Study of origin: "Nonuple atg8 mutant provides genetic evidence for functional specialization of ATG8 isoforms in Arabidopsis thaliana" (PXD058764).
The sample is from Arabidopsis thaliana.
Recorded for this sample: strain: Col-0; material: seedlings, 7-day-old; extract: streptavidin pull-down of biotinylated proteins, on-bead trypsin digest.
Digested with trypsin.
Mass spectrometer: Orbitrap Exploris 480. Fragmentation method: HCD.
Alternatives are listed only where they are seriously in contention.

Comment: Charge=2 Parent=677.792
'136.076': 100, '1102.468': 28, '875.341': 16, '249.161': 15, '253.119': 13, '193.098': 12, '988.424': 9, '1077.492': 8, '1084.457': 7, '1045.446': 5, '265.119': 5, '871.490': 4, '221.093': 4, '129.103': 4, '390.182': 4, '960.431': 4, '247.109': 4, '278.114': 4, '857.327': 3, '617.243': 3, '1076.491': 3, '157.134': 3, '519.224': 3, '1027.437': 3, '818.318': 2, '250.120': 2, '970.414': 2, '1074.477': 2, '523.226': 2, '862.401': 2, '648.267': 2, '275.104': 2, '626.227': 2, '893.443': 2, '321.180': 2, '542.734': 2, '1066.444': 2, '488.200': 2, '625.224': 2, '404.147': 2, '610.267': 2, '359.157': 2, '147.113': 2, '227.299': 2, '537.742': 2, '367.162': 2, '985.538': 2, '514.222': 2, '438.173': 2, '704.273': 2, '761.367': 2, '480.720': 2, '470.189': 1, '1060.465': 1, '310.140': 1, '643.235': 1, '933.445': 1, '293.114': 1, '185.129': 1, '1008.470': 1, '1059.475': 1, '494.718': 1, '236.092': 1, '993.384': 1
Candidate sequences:
- KDDEESGGGLGGYA (prob. 99%)
Theoretical neutral mass: 1353.5685 Da
Explained intensity: 71%
Cleavages seen: 9 of 13
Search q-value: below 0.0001
Precursor neutral mass: 1353.569 Da
Termini: one end was not made by the enzyme
Residues whose order the peaks leave open: K1-D3, Y13-A14
Explained peaks:
136.076  immonium Y
193.098  internal GY-CO
221.093  internal GY
253.119  y(2)
278.114  internal GGY
310.140  y(3)
359.157  b(3)
367.162  y(4)
438.173  b(9)^2
470.189  b(4)-H2O
488.200  b(4)
494.718  b(10)^2
514.222  b(11)-H2O^2
523.226  b(11)^2
542.734  b(12)-H2O^2
617.243  b(5)
704.273  b(6)
818.318  b(8)
857.327  b(9)-H2O
875.341  b(9)
960.431  a(10)
970.414  b(10)-H2O
988.424  b(10)
1027.437  b(11)-H2O
1045.446  b(11)
1074.477  a(12)
1084.457  b(12)-H2O
1102.468  b(12)